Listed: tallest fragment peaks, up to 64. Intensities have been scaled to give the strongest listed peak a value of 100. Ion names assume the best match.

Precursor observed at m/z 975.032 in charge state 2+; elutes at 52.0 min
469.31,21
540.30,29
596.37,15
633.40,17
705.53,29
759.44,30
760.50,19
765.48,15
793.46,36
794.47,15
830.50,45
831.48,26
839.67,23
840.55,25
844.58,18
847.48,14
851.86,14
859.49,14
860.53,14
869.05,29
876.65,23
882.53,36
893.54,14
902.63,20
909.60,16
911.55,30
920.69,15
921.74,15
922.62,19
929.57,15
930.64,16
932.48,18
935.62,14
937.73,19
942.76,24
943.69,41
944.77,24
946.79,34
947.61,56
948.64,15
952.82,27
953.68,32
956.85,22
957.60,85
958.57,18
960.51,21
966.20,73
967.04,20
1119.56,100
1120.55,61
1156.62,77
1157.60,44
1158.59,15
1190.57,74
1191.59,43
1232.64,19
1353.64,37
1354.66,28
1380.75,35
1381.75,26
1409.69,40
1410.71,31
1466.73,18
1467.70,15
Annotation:
1119.56,y10
1190.57,y11
1353.64,y12
1466.73,y13
847.48,y15++
596.37,b6
759.44,b7
830.50,b8
966.20,parent-H2O++
760.50,b7 isotope
831.48,b8 isotope
1120.55,y10 isotope
1191.59,y11 isotope
1354.66,y12 isotope
1467.70,y13 isotope
Potential peptides:
1) AALQVLYAPQDAVLSSFR	strong, 85%
Modified residues: none
Share of listed intensity explained: 32%
Cleavages seen: 5 of 17
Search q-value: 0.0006
Measured neutral mass: 1948.049 Da
Peptide ends: one end was not made by the enzyme
Stretches of unproven order: A1-L3, Q4-V5, P9-R18

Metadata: Sample conditions: run type: standard; material: synthetic tryptic peptide pool. The mass spectrometer used was Orbitrap Fusion ETD, with CID as the fragmentation method. Expect fragment mass errors of up to 0.5 m/z. No biological sample was used; the peptides were synthesised.